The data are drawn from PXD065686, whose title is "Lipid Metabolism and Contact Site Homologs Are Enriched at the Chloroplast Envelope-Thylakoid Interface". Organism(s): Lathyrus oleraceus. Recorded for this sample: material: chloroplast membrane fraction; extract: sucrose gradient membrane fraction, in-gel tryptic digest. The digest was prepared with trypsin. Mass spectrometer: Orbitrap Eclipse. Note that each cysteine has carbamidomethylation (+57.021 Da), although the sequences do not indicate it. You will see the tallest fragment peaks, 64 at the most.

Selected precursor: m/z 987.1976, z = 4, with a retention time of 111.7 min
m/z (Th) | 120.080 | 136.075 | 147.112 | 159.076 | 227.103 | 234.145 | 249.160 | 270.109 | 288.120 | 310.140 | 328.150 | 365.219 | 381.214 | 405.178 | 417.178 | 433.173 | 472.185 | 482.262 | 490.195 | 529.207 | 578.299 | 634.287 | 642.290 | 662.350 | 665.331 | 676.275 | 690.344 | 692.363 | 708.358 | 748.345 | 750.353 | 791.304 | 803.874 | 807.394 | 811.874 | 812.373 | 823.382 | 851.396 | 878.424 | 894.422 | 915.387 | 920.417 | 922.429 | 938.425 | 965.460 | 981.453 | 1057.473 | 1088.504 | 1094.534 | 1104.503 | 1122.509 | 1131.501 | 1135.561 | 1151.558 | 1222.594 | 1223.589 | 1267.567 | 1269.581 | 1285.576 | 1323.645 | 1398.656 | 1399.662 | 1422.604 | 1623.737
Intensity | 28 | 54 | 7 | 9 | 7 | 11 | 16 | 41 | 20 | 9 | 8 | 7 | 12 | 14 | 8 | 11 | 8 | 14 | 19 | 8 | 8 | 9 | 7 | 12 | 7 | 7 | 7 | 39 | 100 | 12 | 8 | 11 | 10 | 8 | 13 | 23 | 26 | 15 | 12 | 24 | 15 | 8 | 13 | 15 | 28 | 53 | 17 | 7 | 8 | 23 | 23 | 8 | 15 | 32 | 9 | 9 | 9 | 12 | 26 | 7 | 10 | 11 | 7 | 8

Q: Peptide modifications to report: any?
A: Modifications to report: none.

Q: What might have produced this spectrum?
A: YLGPFSGESPSYLTGEFPGDYGWDTAGLSADPETFSK
Match confidence: almost certain

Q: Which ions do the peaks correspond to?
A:
imm(F)	120.080
imm(Y)	136.075
y1	147.112
int(TG)	159.076
int(PE)	227.103
y2	234.145
a2	249.160
int(PGD)	270.109
int(TGE)	288.120
int(PET-H2O)	310.140
int(PET)	328.150
y3	381.214
int(FPGD)	417.178
int(PGDY)	433.173
y4	482.262
int(PGDYG)	490.195
b5	578.299
b6	665.331
int(PGDYGW)	676.275
y6-H2O	690.344
y6	708.358
y15-H2O++	803.874
y7	823.382
b8	851.396
y8	894.422
b9-H2O	920.417
b9	938.425
y9	981.453
y20++	1057.473
y10	1094.534
b11-H2O	1104.503
b11	1122.509
y11	1151.558
y12	1222.594
y12 13C	1223.589
b12-H2O	1267.567
b12	1285.576
y13	1323.645
b13	1398.656
b13 13C	1399.662

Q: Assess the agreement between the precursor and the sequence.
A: Calculation gives m/z 987.1968, hence an error of +0.8 ppm.

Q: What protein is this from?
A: Chlorophyll a-b binding protein 8, chloroplastic (CAB8, P27490, Pisum sativum), residues 60 to 96; number of other genes with the same peptide: 1.

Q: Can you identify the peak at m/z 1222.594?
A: At m/z 1222.594 the ion is y12, which denotes the last 12 residues (AGLSADPETFSK), charge 1+.

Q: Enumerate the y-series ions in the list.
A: y1, y2, y3, y4, y6, y7, y8, y9, y10, y11, y12, y13 and y20.